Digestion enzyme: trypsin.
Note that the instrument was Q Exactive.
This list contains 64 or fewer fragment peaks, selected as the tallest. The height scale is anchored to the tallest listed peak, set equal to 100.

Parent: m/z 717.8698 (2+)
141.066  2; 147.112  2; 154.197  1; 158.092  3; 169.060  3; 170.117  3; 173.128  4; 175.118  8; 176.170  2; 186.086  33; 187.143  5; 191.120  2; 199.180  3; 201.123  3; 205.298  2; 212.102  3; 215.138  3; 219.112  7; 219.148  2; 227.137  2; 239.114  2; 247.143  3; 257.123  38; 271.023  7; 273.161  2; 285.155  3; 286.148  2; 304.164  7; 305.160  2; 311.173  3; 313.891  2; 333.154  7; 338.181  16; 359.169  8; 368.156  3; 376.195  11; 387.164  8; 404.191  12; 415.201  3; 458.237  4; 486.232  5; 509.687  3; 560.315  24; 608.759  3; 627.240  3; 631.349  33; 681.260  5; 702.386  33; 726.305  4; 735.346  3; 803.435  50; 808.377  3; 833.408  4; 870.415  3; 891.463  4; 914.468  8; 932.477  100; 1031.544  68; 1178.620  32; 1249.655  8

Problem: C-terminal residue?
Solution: Arginine, symbol R.

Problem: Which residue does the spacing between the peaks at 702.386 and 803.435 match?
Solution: The distance between the peaks is 101.049, which fits the residue mass of threonine (T), 101.048.

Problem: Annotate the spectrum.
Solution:
| m/z | ion |
|---|---|
| 932.477 | y9 |
| 1031.544 | y10 |
| 803.435 | y8 |
| 257.123 | b3 |
| 186.086 | b2 |
| 702.386 | y7 |
| 631.349 | y6 |
| 1178.620 | y11 |
| 560.315 | y5 |
| 404.191 | b4 |
| 376.195 | a4 |
| 1249.655 | y12 |
| 387.164 | b4-NH3 |
| 914.468 | y9-H2O |
| 175.118 | y1 |
| 219.112 | internal-AF |
| 333.154 | internal-NAF |
| 486.232 | b5-NH3 |
| 173.128 | internal-SL-CO |
| 247.143 | internal-FV |
| 158.092 | a2 |
| 169.060 | b2-NH3 |
| 201.123 | internal-SL |
| 239.114 | b3-H2O |
| 219.148 | internal-FV-CO |
| 286.148 | y2-NH3 |

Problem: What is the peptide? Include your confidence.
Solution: ANAFVETAAGSLQR
Reliability: high

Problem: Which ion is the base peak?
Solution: At m/z 932.477: y9, corresponding to the last 9 residues (ETAAGSLQR), charge 1+.

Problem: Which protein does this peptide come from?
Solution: Nuclear pore complex protein NUP214 (AN1_LOCUS4682, A0A654EIR1), residues 1172 to 1185; number of other genes with the same peptide: 3.